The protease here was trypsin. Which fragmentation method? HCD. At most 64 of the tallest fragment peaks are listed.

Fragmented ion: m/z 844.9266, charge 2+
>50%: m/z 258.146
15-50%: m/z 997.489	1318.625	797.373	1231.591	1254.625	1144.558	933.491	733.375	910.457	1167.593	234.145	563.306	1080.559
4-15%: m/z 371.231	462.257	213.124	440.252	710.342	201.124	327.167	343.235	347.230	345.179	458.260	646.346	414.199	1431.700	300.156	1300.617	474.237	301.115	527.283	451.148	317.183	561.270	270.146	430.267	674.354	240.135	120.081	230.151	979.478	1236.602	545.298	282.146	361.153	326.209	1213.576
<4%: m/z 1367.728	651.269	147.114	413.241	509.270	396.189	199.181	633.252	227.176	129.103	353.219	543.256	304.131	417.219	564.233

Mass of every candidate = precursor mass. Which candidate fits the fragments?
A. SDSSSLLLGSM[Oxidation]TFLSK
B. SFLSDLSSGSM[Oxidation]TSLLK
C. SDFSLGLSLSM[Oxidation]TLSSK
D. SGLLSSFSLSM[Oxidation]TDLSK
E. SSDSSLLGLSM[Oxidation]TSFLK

D
b and y ions matched in the spectrum: 3 for A, 2 for B, 2 for C, 17 for D and 1 for E.

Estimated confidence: very high, 99%
Annotation: 120.081 immonium F; 129.103 y1-H2O; 147.114 y1; 199.181 LL-CO internal; 201.124 LS internal; 227.176 LL internal; 230.151 a3; 234.145 y2; 240.135 b3-H2O; 258.146 b3; 343.235 a4; 347.230 y3; 353.219 b4-H2O; 371.231 b4; 430.267 a5; 440.252 b5-H2O; 451.148 SM[Oxidation]TD internal; 458.260 b5; 462.257 y4; 527.283 b6-H2O; 545.298 b6; 563.306 y5; 646.346 y6-CH4SO; 674.354 b7-H2O; 710.342 y6; 733.375 y7-CH4SO; 797.373 y7; 910.457 y8; 933.491 y9-CH4SO; 979.478 y9-H2O; 997.489 y9; 1080.559 y10-CH4SO; 1144.558 y10; 1167.593 y11-CH4SO; 1213.576 y11-H2O; 1231.591 y11; 1254.625 y12-CH4SO; 1300.617 y12-H2O; 1318.625 y12; 1431.700 y13